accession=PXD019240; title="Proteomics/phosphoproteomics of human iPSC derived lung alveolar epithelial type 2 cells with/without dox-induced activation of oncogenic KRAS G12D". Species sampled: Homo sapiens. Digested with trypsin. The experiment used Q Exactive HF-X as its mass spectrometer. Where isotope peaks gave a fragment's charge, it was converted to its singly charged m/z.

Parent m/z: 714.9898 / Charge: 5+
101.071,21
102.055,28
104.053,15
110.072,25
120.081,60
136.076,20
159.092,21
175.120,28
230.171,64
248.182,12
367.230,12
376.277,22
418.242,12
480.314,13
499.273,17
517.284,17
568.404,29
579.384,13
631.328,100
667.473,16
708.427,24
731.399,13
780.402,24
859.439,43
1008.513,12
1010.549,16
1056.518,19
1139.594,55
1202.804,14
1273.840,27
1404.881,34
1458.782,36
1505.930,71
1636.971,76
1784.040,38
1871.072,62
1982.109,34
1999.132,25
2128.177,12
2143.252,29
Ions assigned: 101.071: imm Q; 102.055: imm E; 104.053: imm M; 110.072: imm H; 120.081: imm F; 159.092: imm W; 175.120: y1; 230.171: tag ion; 367.230: b1; 418.242: y4; 480.314: b2; 568.404: internal PLK(tmt); 579.384: b3; 667.473: internal PLK(tmt)V; 708.427: b4; 780.402: y7; 1008.513: y9; 1010.549: b7; 1139.594: b8
Peptide candidates: {"(tmt)-HLVESTNEMAPLK(tmt)VWQLQDLSFQTAAR": "90%"}
Mods: a TMT 6/10/11-plex tag on the N-terminus and a TMT 6/10/11-plex tag on K13
Calculated mass: 3569.9070 Da
Precursor error: +1.6 ppm
Cleavages seen: 10 of 26
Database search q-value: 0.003
Protein: UDP-glucose:glycoprotein glucosyltransferase 1 (UGGT1, Q9NYU2)
Stretches of unproven order: S5-N7, M9-Q18, D19-L20, S21-Q23, T24-A26